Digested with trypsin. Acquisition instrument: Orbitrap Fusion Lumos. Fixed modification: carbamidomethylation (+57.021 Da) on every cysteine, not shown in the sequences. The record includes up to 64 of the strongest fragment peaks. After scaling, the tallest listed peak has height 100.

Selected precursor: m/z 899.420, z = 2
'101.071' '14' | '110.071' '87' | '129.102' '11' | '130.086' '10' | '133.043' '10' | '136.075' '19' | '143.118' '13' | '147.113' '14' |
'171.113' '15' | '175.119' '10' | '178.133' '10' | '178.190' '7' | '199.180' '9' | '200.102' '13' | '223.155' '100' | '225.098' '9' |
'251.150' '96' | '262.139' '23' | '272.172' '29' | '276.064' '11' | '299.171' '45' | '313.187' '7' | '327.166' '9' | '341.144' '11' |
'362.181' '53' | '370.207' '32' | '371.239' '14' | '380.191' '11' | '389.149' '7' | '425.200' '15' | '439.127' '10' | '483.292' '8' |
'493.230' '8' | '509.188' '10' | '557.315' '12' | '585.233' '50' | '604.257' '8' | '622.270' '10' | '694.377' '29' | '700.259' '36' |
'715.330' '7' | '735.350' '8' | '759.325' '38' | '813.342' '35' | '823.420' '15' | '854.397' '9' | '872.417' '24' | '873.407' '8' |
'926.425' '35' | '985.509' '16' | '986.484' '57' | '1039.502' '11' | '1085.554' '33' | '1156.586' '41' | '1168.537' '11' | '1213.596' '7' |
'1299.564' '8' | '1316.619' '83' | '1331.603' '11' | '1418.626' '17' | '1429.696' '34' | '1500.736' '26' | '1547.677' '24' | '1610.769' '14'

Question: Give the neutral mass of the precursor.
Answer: 1796.825 Da = 2 × (m/z − 1.00728).

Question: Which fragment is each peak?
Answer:
ion	m/z
imm H	110.071
y1-H2O	129.102
y1-NH3	130.086
imm C(cam)	133.043
imm Y	136.075
y1	147.113
a2	223.155
b2	251.150
y2	262.139
DC internal	276.064
b3-H2O	362.181
b3	380.191
LDC internal	389.149
y3	425.200
DCY internal	439.127
LESY internal	493.230
ESYE internal	509.188
y4	585.233
y5	700.259
b6	759.325
y6	813.342
b7-H2O	854.397
b7	872.417
y7	926.425
b8	985.509
y8	1039.502
y9	1168.537
b10	1213.596
y10	1331.603
y11	1418.626
y12	1547.677

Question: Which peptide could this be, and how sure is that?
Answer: HLESYEILLDCYDK
Estimated probability: 99%

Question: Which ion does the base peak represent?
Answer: Ion: a2. m/z: 223.155. Corresponds to the first 2 residues (HL), charge 1+, minus CO.

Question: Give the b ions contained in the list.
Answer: b2, b3, b6, b7, b8 and b10.